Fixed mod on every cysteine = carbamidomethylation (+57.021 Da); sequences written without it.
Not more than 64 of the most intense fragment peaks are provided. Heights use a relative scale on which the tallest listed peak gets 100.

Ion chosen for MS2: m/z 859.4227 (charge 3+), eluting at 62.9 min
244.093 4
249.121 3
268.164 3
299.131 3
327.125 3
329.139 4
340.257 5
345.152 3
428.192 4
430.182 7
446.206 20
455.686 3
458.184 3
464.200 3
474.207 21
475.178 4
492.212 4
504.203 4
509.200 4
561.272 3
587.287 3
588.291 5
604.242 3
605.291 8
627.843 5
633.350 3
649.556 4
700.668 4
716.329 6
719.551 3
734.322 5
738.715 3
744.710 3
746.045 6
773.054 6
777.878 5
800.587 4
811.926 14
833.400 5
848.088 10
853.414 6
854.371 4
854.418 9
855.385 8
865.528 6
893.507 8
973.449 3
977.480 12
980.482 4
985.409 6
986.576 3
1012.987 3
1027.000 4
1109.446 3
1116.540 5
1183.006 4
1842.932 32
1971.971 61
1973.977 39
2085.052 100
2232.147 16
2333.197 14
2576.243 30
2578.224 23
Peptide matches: {"ENTFIEGYGDVVSANDKVTFKDK": 0.90}
Modified residues: none | Precursor mass error: +0.8 ppm | Cleavages seen: 7 of 22 | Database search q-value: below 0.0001 | Species: Flavobacterium johnsoniae | Precursor neutral mass: 2575.246 Da | Order not shown by the fragments: E1-N2, G7-Y8, G9-D16, K17-K23
Peak assignments: 2085.05 -> y19, 1971.97 -> y18, 1842.93 -> y17, 474.21 -> b4-H2O, 2232.15 -> y20, 811.93 -> y15(2+), 2333.20 -> y21, 977.48 -> y18-H2O(2+), 605.29 -> b5, 853.41 -> precursor-H2O(3+), 716.33 -> b6-H2O, 865.53 -> y7, 734.32 -> b6, 244.09 -> b2, 475.18 -> b4-NH3, 492.21 -> b4, 744.71 -> y20(3+), 1109.45 -> b10-NH3, 327.13 -> b3-H2O, 587.29 -> b5-H2O

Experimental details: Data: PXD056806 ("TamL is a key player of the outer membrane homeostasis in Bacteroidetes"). The analysed material came from Flavobacterium johnsoniae. The sample: medium: CYE medium. Digestion: trypsin. Instrument for these spectra: timsTOF Pro.